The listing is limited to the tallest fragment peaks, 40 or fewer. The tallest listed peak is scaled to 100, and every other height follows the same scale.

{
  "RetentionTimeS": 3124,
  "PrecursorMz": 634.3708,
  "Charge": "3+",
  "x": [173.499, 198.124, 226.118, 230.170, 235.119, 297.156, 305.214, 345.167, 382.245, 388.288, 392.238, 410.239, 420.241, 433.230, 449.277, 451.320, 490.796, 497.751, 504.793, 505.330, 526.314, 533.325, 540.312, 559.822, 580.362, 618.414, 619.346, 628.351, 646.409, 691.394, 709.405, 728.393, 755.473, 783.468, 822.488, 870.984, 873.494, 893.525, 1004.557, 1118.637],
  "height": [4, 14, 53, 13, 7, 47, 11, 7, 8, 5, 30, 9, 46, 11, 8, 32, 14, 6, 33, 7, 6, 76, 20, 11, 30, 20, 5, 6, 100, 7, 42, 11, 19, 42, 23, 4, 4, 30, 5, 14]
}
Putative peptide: (tmtpro)-DLIHPQAIEEK(tmtpro)
Certainty: near certain, 99%
Also possible: none found
PTMs: a TMTpro tag on the N-terminus and a TMTpro tag on K11
Monoisotopic mass: 1900.0915 Da
Precursor error: -0.5 ppm
Cleavages seen: 9 of 10
Residues the ladder does not order: P5-Q6
Marked peaks:
451.320  y1 +K(tmtpro)
580.362  y2 +E
709.405  y3 +E
822.488  y4 +I
893.525  y5 +A
1118.637  y7 +PQ
559.822  y7^2+
628.351  y8^2+ +H
420.241  b1 +(tmtpro)-D
533.325  b2 +L
646.409  b3 +I
783.468  b4 +H
392.238  b4^2+
504.793  b6^2+ +PQ
540.312  b7^2+ +A
691.394  y3-18
1004.557  y6-17
619.346  y8-18^2+
505.330  a2
618.414  a3
755.473  a4
198.124  int(PQ-28)
226.118  int(PQ)
235.119  int(HP)
297.156  int(PQA)
410.239  int(PQAI)
305.214  tag ion

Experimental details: The specimen is from Rattus norvegicus. Experimental condition: material: whole brain. Protease: trypsin. MS2 spectra: HCD, acquired on Orbitrap Fusion.